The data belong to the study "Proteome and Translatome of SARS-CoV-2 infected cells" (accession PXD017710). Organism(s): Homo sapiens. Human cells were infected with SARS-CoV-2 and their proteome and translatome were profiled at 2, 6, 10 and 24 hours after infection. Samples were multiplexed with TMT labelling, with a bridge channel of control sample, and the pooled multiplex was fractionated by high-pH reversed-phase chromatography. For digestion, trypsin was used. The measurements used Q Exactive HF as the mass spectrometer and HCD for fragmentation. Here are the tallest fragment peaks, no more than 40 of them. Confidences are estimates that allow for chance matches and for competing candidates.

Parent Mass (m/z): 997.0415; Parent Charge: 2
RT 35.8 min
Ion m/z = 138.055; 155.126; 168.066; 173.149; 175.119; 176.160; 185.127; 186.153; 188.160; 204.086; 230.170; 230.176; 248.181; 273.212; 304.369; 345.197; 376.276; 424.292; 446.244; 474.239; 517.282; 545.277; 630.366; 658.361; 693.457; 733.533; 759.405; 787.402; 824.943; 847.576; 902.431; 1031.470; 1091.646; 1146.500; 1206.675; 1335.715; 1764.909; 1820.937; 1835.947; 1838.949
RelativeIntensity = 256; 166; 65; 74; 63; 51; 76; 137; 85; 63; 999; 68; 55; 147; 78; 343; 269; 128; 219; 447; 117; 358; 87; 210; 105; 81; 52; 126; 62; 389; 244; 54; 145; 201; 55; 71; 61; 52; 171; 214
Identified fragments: 376.276 (y1); 733.533 (y2); 847.576 (y3); 1091.646 (y5); 1206.675 (y6); 1335.715 (y7); 824.943 (y10^2); 345.197 (b1); 474.239 (b2); 545.277 (b3); 658.361 (b4); 787.402 (b5); 902.431 (b6); 1031.470 (b7); 1146.500 (b8); 446.244 (a2); 517.282 (a3); 630.366 (a4); 759.405 (a5); 185.127 (internal AL); 230.170 (intact tag)
Rank 1: (+229.16)-DEALEDEDNK(+229.16)K(+229.16) (high)
Modified residues: a TMT 6/10/11-plex tag on the N-terminus, a TMT 6/10/11-plex tag on K10 and a TMT 6/10/11-plex tag on K11
Molecular formula: C76[13C]12H144N17[15N]3O31
Calculated monoisotopic mass: 1992.0620 Da
Mass error: +3.2 ppm
Bond coverage: 10 of 10
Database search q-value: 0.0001
Protein match: Eukaryotic translation initiation factor 2 subunit 2 (EIF2S2, P20042)
Location: 143-153
Species: Homo sapiens
Measured neutral mass: 1992.068 Da
Residues whose order the peaks leave open: none